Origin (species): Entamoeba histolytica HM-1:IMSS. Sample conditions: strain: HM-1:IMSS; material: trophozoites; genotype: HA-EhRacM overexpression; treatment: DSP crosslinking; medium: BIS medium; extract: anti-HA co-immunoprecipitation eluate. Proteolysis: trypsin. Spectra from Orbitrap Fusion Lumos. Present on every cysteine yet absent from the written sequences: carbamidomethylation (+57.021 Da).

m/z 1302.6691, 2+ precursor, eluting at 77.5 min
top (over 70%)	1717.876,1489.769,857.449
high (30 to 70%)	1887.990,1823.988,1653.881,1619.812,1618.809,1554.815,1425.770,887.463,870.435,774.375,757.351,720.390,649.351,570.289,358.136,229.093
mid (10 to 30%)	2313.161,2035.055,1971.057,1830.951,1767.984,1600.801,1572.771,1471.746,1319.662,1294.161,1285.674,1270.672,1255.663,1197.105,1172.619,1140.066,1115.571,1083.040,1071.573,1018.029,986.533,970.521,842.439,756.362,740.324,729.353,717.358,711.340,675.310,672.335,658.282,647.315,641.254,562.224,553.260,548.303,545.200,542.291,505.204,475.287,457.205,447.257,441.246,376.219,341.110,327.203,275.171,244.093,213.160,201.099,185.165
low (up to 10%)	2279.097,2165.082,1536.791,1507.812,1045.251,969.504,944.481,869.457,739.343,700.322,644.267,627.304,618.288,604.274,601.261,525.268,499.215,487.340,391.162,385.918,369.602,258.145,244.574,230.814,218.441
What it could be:
- VINNEFGIVEGLM[Oxidation]TTIHATTATQK (0.99)
Modifications: oxidation on M13 | Monoisotopic mass: 2603.3265 Da | Precursor error: -1.1 ppm | Share of listed intensity explained: 79% | Protein's organism: Entamoeba histolytica | Precursor neutral mass: 2603.324 Da | Order not shown by the fragments: V1-I2, G11-L12, Q23-K24
Fragment ions:
185.17 a2
201.10 int. NN-CO
213.16 b2
229.09 int. NN
244.09 int. NE
258.15 y2-NH3
275.17 y2
327.20 b3
358.14 int. NNE
376.22 y3
391.16 int. NEF
441.25 b4
447.26 y4
505.20 int. NNEF
542.29 a5
548.30 y5
553.26 b5-NH3
570.29 b5
649.35 y6
700.32 b6-NH3
717.36 b6
720.39 y7
756.36 b7-H2O
757.35 b7-NH3
774.38 b7
857.45 y8
869.46 b8-H2O
870.44 b8-NH3
887.46 b8
969.50 b9-NH3
970.52 y9
986.53 b9
1018.03 y19++
1071.57 y10
1115.57 b10
1172.62 y11
1255.66 y12-CH4SO
1270.67 p-CH4SO++
1285.67 b12
1294.16 p-NH3++
1319.66 y12
1425.77 y14-CH4SO
1471.75 y14-H2O
1489.77 y14
1554.82 y15-CH4SO
1600.80 y15-H2O
1618.81 y15
1619.81 y15 13C
1653.88 y16-CH4SO
1717.88 y16
1823.99 y18-CH4SO
1830.95 y17
1887.99 y18
1971.06 y19-CH4SO
2035.06 y19
2313.16 b22-NH3